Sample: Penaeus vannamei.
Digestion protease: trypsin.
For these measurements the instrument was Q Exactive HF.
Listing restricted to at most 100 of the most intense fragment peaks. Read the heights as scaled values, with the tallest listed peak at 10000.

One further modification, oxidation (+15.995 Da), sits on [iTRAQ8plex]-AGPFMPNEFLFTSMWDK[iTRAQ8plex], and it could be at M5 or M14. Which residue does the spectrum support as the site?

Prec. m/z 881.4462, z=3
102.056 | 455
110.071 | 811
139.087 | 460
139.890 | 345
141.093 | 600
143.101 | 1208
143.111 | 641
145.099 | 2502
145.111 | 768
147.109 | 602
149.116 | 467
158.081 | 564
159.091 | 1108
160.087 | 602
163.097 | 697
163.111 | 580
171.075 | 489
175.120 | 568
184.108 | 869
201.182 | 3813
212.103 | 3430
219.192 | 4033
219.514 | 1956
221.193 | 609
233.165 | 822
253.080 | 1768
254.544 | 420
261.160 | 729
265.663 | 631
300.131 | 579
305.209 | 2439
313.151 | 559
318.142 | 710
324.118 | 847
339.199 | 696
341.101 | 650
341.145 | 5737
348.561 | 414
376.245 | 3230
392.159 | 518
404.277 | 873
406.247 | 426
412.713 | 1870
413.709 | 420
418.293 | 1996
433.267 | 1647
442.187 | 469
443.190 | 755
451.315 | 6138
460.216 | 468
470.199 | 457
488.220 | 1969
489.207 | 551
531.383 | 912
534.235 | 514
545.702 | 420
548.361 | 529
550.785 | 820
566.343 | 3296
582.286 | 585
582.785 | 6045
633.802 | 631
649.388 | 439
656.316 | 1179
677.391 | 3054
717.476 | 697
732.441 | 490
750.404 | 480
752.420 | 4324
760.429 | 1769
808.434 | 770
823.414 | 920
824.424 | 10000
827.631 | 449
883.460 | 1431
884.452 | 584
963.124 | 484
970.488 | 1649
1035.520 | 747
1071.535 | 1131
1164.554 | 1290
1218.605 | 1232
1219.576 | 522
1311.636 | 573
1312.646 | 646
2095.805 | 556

It is M5, and not M14, that fits b5 at 824.424, y4 at 883.460 and y5 at 970.488. Modification site M5, peptide [iTRAQ8plex]-AGPFM[Oxidation]PNEFLFTSMWDK[iTRAQ8plex].

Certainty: very high, 99%
Peak annotations: 102.056 is imm E, 159.091 is imm W, 305.209 is whole tag, 341.145 is internal PNE, 376.245 is b1, 392.159 is internal PFM[Oxidation], 433.267 is b2, 451.315 is y1, 566.343 is y2, 677.391 is b4, 752.420 is y3, 760.429 is b5-CH4SO, 824.424 is b5, 883.460 is y4, 970.488 is y5, 1035.520 is b7, 1071.535 is y6, 1164.554 is b8, 1218.605 is y7, 1311.636 is b9, 1312.646 is b9 13C